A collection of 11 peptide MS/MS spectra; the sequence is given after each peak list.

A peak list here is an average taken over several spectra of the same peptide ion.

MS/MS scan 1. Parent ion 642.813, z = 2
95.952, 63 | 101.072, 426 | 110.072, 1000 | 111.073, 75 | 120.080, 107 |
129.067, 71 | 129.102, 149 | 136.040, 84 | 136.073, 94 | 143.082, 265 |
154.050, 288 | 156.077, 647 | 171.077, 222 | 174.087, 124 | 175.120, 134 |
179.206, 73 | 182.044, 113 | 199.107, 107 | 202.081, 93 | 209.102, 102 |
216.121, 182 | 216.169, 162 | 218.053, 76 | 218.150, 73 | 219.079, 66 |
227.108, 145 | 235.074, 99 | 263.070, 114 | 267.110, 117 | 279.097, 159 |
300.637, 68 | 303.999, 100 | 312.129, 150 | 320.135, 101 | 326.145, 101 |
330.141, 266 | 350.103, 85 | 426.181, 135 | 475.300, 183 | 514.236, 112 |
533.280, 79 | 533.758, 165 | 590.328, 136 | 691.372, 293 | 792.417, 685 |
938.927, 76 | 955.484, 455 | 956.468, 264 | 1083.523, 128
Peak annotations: 101.072 Imm-Q | 136.073 Imm-Y | 174.087 a2 | 175.120 y1 | 202.081 b2 | 312.129 b3-H2O | 330.141 b3 | 475.300 y4 | 533.280 y9-H2O(2+) | 533.758 y9-NH3(2+) | 590.328 y5 | 691.372 y6 | 792.417 y7 | 955.484 y8 | 1083.523 y9
Peptide candidates:
  NSQYTTDATKR, probability 99%

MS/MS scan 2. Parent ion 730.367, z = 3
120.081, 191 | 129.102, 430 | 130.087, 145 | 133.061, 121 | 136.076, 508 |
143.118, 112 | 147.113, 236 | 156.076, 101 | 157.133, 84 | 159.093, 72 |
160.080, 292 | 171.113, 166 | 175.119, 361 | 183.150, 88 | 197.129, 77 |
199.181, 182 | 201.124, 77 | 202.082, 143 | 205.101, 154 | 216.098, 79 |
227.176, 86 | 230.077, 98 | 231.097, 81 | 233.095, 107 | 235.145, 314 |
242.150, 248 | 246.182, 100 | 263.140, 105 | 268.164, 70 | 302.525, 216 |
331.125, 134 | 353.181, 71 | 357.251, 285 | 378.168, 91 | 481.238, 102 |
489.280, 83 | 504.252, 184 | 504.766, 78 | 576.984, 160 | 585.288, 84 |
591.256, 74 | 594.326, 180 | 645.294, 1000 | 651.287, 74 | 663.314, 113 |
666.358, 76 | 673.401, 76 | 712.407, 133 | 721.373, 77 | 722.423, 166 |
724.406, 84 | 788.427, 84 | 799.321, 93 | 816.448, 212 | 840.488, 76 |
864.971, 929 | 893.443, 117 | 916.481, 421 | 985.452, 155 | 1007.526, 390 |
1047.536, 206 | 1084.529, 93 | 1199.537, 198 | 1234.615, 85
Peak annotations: 175.119 y1 | 202.082 a2 | 230.077 b2 | 331.125 a3 | 489.280 y4 | 673.401 y6 | 788.427 y7 | 916.481 y9 | 1047.536 y10
Peptide candidates:
  NDEQLKLATEMGADLAINSR, probability 90%
  MTNNPPSAQIKPGEYGFPLK, probability 5%

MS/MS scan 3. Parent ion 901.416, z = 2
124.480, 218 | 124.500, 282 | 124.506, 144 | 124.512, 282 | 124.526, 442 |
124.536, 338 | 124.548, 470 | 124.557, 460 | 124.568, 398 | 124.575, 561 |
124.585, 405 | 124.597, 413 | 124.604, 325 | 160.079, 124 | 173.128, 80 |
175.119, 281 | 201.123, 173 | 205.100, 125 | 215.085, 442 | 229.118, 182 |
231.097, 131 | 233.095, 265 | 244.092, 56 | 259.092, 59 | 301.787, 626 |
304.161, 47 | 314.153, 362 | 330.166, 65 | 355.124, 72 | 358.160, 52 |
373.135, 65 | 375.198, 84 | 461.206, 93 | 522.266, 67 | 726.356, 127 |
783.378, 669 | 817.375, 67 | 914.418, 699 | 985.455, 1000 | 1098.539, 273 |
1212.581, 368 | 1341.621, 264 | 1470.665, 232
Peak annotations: 173.128 int(TV-CO) | 175.119 y1 | 201.123 int(TV) | 205.100 a2 | 215.085 b2-H2O | 229.118 int(VE) | 231.097 int(EE-CO) | 233.095 b2 | 244.092 int(EN) | 259.092 int(EE) | 304.161 y2 | 314.153 b3-H2O | 330.166 int(TVE) | 355.124 int(EEN-H2O) | 358.160 int(VEE) | 373.135 int(EEN) | 375.198 y3 | 461.206 b4 | 522.266 y4 | 726.356 y6 | 783.378 y7 | 817.375 b7 | 914.418 y8 | 985.455 y9 | 1098.539 y10 | 1212.581 y11 | 1341.621 y12 | 1470.665 y13
Peptide candidates:
  MTVEENLAMGGFFAER, probability 99%

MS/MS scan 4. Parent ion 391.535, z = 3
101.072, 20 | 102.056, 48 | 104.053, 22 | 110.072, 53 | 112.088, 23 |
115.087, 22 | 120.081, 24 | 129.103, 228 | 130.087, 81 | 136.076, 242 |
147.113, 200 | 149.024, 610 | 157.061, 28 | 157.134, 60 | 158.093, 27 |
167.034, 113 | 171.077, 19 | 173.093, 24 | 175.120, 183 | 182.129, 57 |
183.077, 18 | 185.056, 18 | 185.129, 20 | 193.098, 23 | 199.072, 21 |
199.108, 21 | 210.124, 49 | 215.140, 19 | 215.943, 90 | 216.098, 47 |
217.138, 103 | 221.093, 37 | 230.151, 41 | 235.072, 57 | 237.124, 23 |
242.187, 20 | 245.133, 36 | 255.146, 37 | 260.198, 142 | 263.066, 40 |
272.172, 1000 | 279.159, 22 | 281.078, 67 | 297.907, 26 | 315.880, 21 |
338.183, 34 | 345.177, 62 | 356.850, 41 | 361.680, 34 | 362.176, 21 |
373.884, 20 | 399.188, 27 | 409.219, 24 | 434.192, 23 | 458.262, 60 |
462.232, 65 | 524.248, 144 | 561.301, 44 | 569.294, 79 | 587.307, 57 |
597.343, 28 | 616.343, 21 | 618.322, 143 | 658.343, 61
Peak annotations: 102.056 Imm-E | 112.088 Imm-R-NH3 | 158.093 y1-NH3 | 175.120 y1 | 216.098 a2 | 255.146 y2-NH3 | 272.172 y2 | 345.177 int(TKD) | 458.262 int(LTKD) | 616.343 y5
Peptide candidates:
  NEAELTKDPR, probability 90%

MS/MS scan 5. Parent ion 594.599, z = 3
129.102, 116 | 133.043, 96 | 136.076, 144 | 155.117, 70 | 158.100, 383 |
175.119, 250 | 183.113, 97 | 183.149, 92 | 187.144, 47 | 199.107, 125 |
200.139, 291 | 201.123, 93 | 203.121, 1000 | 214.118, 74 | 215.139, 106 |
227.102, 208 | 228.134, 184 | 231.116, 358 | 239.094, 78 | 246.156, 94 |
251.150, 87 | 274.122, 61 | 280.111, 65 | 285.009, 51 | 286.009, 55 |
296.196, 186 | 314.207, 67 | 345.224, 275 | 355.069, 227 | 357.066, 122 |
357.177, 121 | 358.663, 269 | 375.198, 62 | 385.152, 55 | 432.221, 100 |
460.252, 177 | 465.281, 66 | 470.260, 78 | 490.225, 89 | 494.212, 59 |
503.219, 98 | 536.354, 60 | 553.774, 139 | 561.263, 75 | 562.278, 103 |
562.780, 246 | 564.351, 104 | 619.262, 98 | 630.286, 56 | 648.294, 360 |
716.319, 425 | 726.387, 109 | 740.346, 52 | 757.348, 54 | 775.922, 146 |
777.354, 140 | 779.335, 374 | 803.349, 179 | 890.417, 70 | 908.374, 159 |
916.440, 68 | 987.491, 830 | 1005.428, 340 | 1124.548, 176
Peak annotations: 133.043 Imm-C(cam) | 175.119 y1 | 200.139 a2 | 228.134 b2 | 357.177 b3 | 432.221 y3 | 470.260 b4 | 494.212 y8-H2O(2+) | 503.219 y8(2+) | 561.263 y4 | 630.286 b5 | 648.294 y5 | 777.354 b6 | 779.335 y6 | 908.374 y7 | 1005.428 y8
Peptide candidates:
  NLELC[+57.0215]FPEMSEQER, probability 99%

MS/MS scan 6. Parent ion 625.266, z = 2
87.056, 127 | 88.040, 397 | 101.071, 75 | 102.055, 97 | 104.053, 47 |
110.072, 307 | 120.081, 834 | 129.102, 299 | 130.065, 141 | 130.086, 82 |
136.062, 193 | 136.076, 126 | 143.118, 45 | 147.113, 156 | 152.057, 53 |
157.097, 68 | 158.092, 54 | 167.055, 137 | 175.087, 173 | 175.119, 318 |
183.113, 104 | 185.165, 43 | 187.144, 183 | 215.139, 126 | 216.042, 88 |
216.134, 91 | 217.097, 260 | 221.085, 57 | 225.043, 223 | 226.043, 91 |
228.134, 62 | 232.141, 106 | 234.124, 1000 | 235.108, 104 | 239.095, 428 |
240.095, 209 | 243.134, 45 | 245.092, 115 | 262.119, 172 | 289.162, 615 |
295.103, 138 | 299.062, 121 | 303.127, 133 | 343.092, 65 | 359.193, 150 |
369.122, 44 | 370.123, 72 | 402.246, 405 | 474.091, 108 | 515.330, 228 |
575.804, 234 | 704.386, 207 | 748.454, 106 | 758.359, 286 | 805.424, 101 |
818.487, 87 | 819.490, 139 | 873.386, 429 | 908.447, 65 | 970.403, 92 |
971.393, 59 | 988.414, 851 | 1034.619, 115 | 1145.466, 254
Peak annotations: 87.056 a1 | 88.040 Imm-D | 120.081 Imm-F | 136.076 Imm-Y | 158.092 y1-NH3 | 175.119 y1 | 216.042 Imm-Y(ph) | 228.134 int(LGG) | 232.141 y2 | 234.124 a2 | 245.092 b2-NH3 | 262.119 b2 | 289.162 y3 | 402.246 y4 | 474.091 int(DDY[+79.9663]) | 515.330 y5 | 758.359 y6 | 873.386 y7 | 970.403 y8-H2O | 971.393 y8-NH3 | 988.414 y8
Peptide candidates:
  NFDDY[+79.9663]ILGGR, probability 99%

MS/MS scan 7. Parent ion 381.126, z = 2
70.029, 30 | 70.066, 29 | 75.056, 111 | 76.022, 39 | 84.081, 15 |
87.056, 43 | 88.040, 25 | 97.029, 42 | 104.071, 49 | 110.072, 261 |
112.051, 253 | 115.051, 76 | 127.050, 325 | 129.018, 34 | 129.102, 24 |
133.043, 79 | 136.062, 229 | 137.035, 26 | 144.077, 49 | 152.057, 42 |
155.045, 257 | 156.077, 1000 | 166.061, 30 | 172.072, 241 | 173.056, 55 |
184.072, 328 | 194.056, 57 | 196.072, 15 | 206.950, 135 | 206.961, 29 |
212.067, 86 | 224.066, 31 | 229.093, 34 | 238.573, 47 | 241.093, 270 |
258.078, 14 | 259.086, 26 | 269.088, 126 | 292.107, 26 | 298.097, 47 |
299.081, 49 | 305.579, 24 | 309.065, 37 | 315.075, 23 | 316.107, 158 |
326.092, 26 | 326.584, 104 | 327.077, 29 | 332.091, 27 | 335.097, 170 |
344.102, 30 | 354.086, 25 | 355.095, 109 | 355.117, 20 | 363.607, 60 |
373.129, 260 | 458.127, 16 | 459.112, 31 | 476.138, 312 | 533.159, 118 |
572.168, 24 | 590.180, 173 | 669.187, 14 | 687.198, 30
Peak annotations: 87.056 a1 | 110.072 Imm-H | 115.051 int(GG) | 133.043 Imm-C(cam) | 144.077 a2 | 155.045 b2-NH3 | 156.077 y1 | 172.072 b2 | 212.067 b3-NH3 | 229.093 b3 | 298.097 y2-H2O | 316.107 y2 | 355.117 y3-H2O | 373.129 y3 | 533.159 y4 | 590.180 y5
Peptide candidates:
  NGGC[+57.0215]GC[+57.0215]H, probability 99%

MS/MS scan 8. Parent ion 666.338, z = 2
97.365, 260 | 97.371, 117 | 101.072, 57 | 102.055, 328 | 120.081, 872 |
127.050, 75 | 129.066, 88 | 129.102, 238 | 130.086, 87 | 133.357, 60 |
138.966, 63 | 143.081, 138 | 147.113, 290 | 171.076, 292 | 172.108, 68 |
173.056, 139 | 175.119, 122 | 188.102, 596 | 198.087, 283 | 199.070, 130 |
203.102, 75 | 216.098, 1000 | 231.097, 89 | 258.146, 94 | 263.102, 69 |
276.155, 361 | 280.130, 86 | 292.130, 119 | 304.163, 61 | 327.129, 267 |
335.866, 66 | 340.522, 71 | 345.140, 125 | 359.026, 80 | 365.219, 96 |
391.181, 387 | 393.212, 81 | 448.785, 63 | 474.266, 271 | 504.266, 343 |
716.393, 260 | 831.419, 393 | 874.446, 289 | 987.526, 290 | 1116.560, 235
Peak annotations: 101.072 Imm-Q | 102.055 Imm-E | 129.102 y1-H2O | 130.086 y1-NH3 | 147.113 y1 | 188.102 a2 | 198.087 b2-H2O | 199.070 b2-NH3 | 203.102 int(TE-CO) | 216.098 b2 | 231.097 int(TE) | 258.146 y2-H2O | 276.155 y2 | 327.129 b3-H2O | 345.140 b3 | 391.181 y3 | 504.266 y4 | 874.446 y7 | 987.526 y8
Peptide candidates:
  NTELEQLIN[+0.9840]EK, probability 99%

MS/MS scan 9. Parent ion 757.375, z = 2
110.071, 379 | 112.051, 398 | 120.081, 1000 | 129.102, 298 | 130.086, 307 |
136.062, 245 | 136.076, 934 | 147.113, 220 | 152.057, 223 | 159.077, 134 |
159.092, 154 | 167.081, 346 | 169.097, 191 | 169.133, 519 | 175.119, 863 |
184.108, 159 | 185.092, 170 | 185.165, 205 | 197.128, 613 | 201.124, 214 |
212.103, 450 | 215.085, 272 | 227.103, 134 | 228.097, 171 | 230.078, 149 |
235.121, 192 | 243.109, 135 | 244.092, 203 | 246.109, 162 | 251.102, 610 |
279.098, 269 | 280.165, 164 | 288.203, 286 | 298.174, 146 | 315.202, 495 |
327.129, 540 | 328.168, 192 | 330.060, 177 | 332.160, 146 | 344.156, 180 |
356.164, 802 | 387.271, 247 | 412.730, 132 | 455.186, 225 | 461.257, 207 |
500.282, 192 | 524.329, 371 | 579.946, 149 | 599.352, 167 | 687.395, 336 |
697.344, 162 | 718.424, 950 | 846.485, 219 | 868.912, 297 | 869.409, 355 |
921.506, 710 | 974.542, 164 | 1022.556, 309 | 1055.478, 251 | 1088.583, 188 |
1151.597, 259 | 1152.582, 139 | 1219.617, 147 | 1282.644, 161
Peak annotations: 120.081 Imm-F | 136.076 Imm-Y | 175.119 y1 | 251.102 a2 | 279.098 b2 | 288.203 y2 | 332.160 int(PAY) | 387.271 y3 | 718.424 y6 | 846.485 y7 | 974.542 y8 | 1088.583 y9
Peptide candidates:
  N[+0.9840]YFNQQPAYVLR, probability 99%

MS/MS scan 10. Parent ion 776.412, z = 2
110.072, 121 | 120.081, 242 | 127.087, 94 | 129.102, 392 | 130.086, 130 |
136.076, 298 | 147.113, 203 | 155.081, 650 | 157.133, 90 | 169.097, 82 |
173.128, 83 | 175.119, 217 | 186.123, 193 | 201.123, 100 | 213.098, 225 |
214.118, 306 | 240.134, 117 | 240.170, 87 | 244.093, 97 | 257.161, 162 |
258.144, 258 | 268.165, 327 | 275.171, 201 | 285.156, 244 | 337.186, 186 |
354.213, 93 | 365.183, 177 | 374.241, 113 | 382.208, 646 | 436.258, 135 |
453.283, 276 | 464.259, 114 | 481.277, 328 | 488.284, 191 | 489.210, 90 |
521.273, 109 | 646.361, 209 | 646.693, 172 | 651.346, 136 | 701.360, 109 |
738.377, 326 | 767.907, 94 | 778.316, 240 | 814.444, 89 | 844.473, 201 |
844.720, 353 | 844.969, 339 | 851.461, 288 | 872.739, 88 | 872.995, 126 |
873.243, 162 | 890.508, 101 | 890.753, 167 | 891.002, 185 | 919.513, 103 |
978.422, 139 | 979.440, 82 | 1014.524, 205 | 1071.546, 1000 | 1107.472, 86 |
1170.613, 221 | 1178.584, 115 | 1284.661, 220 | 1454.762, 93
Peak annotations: 127.087 a2 | 129.102 y1-H2O | 130.086 y1-NH3 | 136.076 Imm-Y | 147.113 y1 | 155.081 b2 | 173.128 int(LS-CO) | 186.123 int(NV-CO) | 201.123 int(LS) | 214.118 int(NV) | 240.170 a3 | 257.161 y2-H2O | 258.144 y2-NH3 | 268.165 b3 | 275.171 y2 | 285.156 int(GLN) | 354.213 a4 | 365.183 b4-NH3 | 374.241 y3 | 382.208 b4 | 453.283 a5 | 481.277 b5 | 488.284 y4 | 521.273 b6-NH3 | 651.346 y5 | 701.360 b7 | 738.377 y6 | 814.444 b8 | 851.461 y7 | 1014.524 y8 | 1071.546 y9 | 1170.613 y10 | 1178.584 b11 | 1284.661 y11 | 1454.762 y13
Peptide candidates:
  PGLNVGYLSYNVQK, probability 99%

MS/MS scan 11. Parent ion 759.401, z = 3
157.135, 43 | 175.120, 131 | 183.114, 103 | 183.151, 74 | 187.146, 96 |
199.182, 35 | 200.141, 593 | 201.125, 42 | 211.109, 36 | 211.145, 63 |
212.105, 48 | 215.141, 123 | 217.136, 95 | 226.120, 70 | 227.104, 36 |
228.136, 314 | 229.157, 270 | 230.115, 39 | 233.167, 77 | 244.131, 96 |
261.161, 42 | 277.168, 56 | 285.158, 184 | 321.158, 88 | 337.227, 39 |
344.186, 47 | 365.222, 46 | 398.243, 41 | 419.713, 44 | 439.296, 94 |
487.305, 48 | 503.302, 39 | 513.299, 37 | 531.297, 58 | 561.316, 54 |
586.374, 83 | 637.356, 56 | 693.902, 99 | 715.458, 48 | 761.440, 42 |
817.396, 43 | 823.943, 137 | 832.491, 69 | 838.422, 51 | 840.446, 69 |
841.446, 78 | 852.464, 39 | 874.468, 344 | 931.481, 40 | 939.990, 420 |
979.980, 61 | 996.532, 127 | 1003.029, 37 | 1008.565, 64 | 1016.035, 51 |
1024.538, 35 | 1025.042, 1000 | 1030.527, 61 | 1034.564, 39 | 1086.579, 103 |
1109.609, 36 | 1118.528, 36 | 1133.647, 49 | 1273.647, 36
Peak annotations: 175.120 y1 | 200.141 a2 | 211.109 b2-NH3 | 228.136 b2 | 233.167 int(LF-CO) | 261.161 int(LF) | 285.158 b3 | 398.243 b4 | 487.305 y4 | 513.299 y9(2+) | 586.374 y5 | 637.356 y11(2+) | 693.902 y12(2+) | 823.943 y14(2+) | 874.468 y15(2+) | 931.481 y16-NH3(2+) | 939.990 y16(2+) | 996.532 y17(2+) | 1008.565 y9-NH3 | 1016.035 y18-H2O(2+) | 1025.042 y18(2+) | 1109.609 y10-NH3
Peptide candidates:
  NIGLMTMELFTPARDVLAQR, probability 99%

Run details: The analysed material came from Escherichia coli. Which fragmentation method? HCD.